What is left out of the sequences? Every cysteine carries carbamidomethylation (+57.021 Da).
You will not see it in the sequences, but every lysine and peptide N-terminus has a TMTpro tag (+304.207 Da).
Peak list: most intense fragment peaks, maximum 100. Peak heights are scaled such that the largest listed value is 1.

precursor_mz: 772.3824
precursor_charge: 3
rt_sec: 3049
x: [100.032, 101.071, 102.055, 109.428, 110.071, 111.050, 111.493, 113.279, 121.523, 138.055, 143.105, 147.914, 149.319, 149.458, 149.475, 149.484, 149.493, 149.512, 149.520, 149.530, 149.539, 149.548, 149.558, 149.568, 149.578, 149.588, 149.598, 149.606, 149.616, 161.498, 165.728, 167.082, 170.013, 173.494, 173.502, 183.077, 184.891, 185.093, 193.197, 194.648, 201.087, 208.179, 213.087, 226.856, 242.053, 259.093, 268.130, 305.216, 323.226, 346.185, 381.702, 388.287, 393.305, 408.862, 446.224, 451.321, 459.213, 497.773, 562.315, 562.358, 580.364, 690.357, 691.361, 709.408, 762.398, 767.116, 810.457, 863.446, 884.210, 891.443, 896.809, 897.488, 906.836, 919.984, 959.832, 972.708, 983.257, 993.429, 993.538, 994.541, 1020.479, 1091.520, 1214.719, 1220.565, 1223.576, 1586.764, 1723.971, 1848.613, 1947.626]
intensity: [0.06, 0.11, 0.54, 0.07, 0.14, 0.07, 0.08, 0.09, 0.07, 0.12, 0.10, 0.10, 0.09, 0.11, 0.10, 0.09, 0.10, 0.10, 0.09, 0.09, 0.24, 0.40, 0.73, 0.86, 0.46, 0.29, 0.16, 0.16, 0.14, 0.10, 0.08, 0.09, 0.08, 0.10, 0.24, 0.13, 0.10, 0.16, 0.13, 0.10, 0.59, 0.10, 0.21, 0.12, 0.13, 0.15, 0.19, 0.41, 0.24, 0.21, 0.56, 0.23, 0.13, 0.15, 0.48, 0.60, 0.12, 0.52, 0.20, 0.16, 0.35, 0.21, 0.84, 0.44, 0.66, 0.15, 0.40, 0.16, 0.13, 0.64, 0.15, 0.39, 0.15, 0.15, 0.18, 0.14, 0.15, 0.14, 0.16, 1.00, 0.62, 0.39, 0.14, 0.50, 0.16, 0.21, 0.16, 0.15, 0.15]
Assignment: EQEAEEAETPSTEEK
Confidence: 0.99
Monoisotopic mass: 2314.1309 Da; Precursor mass error: -2.4 ppm; Cleavages seen: 13 of 14; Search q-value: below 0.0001; Taxon: Mus musculus; Neutral mass: 2314.125 Da
Fragment annotation: 451.321: y1, 580.364: y2, 709.408: y3, 810.457: y4, 897.488: y5, 994.541: y6, 497.773: y6^2, 562.315: b2, 691.361: b3, 762.398: b4, 891.443: b5, 1020.479: b6, 1091.520: b7, 1220.565: b8, 562.358: y2-H2O, 863.446: a5, 101.071: Imm-Q, 102.055: Imm-E, 305.216: cleaved tag

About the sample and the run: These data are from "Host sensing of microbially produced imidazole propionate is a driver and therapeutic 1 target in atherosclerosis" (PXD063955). Origin (species): Mus musculus. Proteins were subjected to digestion with trypsin. Peptides were fragmented with HCD and the spectra were recorded on Orbitrap Fusion.